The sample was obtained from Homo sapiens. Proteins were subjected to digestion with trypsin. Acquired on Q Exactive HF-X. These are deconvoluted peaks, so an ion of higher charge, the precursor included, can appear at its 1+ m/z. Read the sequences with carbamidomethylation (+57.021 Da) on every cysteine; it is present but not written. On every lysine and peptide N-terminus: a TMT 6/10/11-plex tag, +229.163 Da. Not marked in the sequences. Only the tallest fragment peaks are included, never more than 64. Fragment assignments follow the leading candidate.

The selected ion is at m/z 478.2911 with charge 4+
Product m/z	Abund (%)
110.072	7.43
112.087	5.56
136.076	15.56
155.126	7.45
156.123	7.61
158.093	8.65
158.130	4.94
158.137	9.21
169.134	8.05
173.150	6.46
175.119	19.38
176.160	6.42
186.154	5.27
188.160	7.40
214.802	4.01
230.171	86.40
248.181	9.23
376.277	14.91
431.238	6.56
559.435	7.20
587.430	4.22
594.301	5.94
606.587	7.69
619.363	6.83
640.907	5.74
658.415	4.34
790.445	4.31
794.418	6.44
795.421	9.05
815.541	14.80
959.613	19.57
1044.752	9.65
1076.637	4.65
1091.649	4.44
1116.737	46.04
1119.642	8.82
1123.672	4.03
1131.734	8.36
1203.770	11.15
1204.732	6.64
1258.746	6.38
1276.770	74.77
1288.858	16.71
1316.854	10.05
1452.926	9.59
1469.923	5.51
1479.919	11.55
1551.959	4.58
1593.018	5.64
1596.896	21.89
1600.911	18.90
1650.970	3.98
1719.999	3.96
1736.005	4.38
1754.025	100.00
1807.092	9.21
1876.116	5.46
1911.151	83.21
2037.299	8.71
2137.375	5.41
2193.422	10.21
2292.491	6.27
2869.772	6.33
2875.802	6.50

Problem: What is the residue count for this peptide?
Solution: 11 amino acid residues.

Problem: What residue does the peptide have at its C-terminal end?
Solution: R, arginine.

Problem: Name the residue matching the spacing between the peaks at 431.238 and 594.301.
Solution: The observed gap, 163.063, agrees with the residue mass of tyrosine (Y), 163.063.

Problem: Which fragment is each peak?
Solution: 175.119 (y1); 431.238 (y4); 594.301 (y5); 794.418 (y7); 587.430 (b1); 1116.737 (b4); 1203.770 (b5); 1316.854 (b6); 1479.919 (b7); 158.093 (y1-NH3); 559.435 (a1); 1288.858 (a6); 112.087 (immonium R-NH3); 136.076 (immonium Y); 230.171 (whole tag)

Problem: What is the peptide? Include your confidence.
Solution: KGKDSLYAQGR
Estimated confidence: almost certain, 99%